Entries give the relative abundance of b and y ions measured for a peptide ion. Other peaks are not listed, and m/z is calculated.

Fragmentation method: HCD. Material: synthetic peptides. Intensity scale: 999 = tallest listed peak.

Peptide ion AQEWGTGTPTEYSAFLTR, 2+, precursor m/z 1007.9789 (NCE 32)
175.119 | 56 [y1];
200.103 | 233 [b2];
276.167 | 51 [y2];
329.146 | 262 [b3];
389.251 | 56 [y3];
515.225 | 44 [b4];
536.319 | 66 [y4];
572.246 | 45 [b5];
592.801 | 46 [y10^2+];
607.356 | 36 [y5];
673.294 | 16 [b6];
694.388 | 78 [y6];
730.315 | 10 [b7];
831.363 | 10 [b8];
843.910 | 13 [y15^2+];
857.452 | 157 [y7];
986.494 | 63 [y8];
1087.542 | 74 [y9];
1184.595 | 999 [y10];
1285.642 | 124 [y11];
1342.664 | 336 [y12];
1443.711 | 145 [y13];
1500.733 | 346 [y14];
1686.812 | 95 [y15];
1815.855 | 39 [y16]

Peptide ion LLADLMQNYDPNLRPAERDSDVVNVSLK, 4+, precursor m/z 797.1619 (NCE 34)
147.113 | 539 [y1];
227.175 | 999 [b2];
260.197 | 324 [y2];
298.213 | 114 [b3];
347.229 | 328 [y3];
413.239 | 473 [b4];
446.297 | 63 [y4];
526.324 | 79 [b5];
560.340 | 47 [y5];
599.999 | 11 [y16^3+];
616.336 | 66 [y11^2+];
657.364 | 33 [b6];
659.409 | 29 [y6];
670.364 | 816 [y18^3+];
708.706 | 58 [y19^3+];
716.376 | 17 [y13^2+];
758.477 | 102 [y7];
763.061 | 96 [y20^3+];
764.902 | 63 [y14^2+];
801.075 | 234 [y21^3+];
843.761 | 307 [y22^3+];
876.103 | 33 [b23^3+];
887.441 | 351 [y23^3+];
925.136 | 119 [y24^3+];
960.536 | 45 [y9];
963.478 | 123 [y25^3+];
987.157 | 211 [y26^3+];
1005.042 | 673 [y18^2+];
1024.852 | 30 [y27^3+];
1062.529 | 79 [b9];
1144.088 | 57 [y20^2+];
1201.109 | 124 [y21^2+];
1265.138 | 45 [y22^2+]

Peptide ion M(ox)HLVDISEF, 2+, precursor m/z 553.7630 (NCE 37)
166.086 | 999 [y1];
285.102 | 689 [b2];
295.129 | 17 [y2];
306.644 | 25 [b5^2+];
398.186 | 664 [b3];
497.254 | 281 [b4];
612.281 | 700 [b5];
725.365 | 156 [b6];
812.397 | 44 [b7];
941.440 | 9 [b8]

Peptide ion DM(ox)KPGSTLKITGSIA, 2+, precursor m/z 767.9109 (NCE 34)
203.139 | 200 [y2];
263.070 | 999 [b2];
290.171 | 18 [y3];
347.193 | 19 [y4];
391.165 | 176 [b3];
448.240 | 82 [y5];
487.752 | 27 [b9^2+];
544.294 | 48 [b10^2+];
545.239 | 24 [b5];
561.324 | 31 [y6];
572.832 | 51 [y12^2+];
594.818 | 26 [b11^2+];
623.329 | 40 [b12^2+];
632.271 | 29 [b6];
636.880 | 190 [y13^2+];
666.845 | 72 [b13^2+];
689.419 | 161 [y7];
710.397 | 71 [y14^2+];
723.387 | 36 [b14^2+];
733.319 | 33 [b7];
802.503 | 38 [y8];
846.403 | 113 [b8];
903.551 | 20 [y9];
974.498 | 58 [b9];
990.583 | 36 [y10];
1047.604 | 57 [y11];
1087.582 | 57 [b10];
1144.657 | 588 [y12];
1272.752 | 29 [y13];
1332.683 | 20 [b13]

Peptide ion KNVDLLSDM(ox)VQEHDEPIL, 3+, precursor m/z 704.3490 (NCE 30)
132.102 | 438 [y1];
245.186 | 52 [y2];
342.239 | 87 [y3];
457.241 | 115 [b4];
516.755 | 43 [b9^2+];
570.325 | 132 [b5];
683.409 | 157 [b6];
723.367 | 43 [y6];
820.883 | 256 [b14^2+];
885.404 | 999 [b15^2+];
885.417 | 999 [y15^2+];
933.931 | 195 [b16^2+];
934.951 | 51 [y16^2+];
990.473 | 158 [b17^2+]